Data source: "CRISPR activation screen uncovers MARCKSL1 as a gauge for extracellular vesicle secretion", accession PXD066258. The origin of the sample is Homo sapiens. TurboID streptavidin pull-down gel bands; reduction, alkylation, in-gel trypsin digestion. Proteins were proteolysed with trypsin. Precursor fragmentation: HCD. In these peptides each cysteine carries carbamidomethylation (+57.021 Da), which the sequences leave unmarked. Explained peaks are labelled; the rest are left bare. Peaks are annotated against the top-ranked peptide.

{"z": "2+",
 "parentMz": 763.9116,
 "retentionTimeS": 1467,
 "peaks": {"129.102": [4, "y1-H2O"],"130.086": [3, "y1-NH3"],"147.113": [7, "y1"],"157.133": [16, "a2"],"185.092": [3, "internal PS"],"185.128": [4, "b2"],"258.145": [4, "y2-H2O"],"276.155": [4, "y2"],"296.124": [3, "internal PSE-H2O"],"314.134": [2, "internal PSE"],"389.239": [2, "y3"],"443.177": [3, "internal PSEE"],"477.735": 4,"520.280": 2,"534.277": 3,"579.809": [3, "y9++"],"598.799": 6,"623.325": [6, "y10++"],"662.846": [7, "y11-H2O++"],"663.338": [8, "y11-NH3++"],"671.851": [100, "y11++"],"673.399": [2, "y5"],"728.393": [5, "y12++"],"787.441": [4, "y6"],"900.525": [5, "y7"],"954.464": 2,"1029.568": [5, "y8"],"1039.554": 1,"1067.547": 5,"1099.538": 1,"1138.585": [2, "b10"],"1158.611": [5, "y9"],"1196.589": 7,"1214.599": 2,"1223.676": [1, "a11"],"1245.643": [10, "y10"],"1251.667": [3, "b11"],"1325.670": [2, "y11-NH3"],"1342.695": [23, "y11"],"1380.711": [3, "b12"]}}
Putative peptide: ALPSEELNRQLEK
Posterior probability: 99%
Other possibilities: n/a
Modifications: none
Backbone bonds with an ion: 11 of 12
Species: Homo sapiens
Measured neutral mass: 1525.809 Da
Stretches of unproven order: R9-Q10